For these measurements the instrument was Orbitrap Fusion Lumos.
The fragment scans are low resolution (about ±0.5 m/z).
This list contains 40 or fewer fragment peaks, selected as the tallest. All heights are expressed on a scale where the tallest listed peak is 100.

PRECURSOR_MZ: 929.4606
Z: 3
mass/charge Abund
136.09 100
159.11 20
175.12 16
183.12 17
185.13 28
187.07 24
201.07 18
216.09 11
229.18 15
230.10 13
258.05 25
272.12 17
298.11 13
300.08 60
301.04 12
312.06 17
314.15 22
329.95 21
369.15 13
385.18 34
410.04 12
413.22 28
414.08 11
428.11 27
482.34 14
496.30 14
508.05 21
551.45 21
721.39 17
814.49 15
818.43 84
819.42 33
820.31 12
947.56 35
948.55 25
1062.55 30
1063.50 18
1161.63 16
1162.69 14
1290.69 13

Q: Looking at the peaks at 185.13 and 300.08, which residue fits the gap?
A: With a residue mass of 115.03, aspartate (D) matches the gap of 114.95.

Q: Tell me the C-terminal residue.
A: R, arginine.

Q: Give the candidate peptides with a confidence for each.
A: (ac)-AADISQWAGPLCLQEVDEPPQHALR
Reliability: 0.99
Alternatives: -

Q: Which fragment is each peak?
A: y1 at 175.12; y4 at 496.30; y6 at 721.39; y7 at 818.43; y7^2 at 410.04; y8 at 947.56; y9 at 1062.55; y10 at 1161.63; y11 at 1290.69; b2 at 185.13; b3 at 300.08; b4 at 413.22; b7 at 814.49; a3 at 272.12; a4 at 385.18; immonium W at 159.11; y7 iso1 at 819.42; y8 iso1 at 948.55; y9 iso1 at 1063.50; y10 iso1 at 1162.69

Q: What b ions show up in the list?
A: b2, b3, b4 and b7.

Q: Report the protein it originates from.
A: Phosphatidylethanolamine-binding protein 1 (Pebp1, P70296), residues 2 to 26.

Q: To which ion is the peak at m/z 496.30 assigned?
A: m/z 496.30 represents y4, namely the last 4 residues (HALR), charge 1+.

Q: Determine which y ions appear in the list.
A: y1, y4, y6, y7, y8, y9, y10 and y11.